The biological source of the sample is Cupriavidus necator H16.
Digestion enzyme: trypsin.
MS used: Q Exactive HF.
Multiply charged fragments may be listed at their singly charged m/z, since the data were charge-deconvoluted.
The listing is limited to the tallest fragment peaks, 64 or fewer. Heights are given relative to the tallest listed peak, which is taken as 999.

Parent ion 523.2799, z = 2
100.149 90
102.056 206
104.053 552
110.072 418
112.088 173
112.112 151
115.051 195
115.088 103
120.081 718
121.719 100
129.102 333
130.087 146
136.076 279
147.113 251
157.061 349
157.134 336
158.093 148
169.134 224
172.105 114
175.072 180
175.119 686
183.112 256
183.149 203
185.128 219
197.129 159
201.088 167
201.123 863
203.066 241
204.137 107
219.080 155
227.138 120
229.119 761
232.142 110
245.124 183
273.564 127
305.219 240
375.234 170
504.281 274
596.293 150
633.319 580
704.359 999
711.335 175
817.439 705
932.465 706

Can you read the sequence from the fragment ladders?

The neutral mass is 1044.545 Da for the 2+ precursor at m/z 523.2799.

The y ladder begins at 19.018 (water plus a proton) and is read from the C-terminus:
y1 175.119: +156.101 = R
y3 375.234: +200.115 = maybe L/I + S, or T + V; order not shown
y4 504.281: +129.047 = E
y5 633.319: +129.038 = E
y6 704.359: +71.040 = A
y7 817.439: +113.080 = L/I
y8 932.465: +115.026 = D
Delta (MH+ - last y): 113.09 = L/I

That gives LDLAEE[200.115 Da]R; these steps do not settle the rest. Mass does not tell L from I, so L stands for either.

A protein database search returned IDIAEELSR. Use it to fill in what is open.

200.115 = LS (calculated 200.116)
Calculated mass 1044.545 Da; observed 1044.545 Da.

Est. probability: 99%
Explained peaks:
y6	704.359
a2	201.123
b2	229.119
y8	932.465
y7	817.439
y1	175.119
y5	633.319
int IA-CO	157.134
y4	504.281
int IA	185.128
imm. E	102.056
y2-NH3	245.124
imm. R-NH3	112.088
y3	375.234
int AE	201.088
y1-NH3	158.093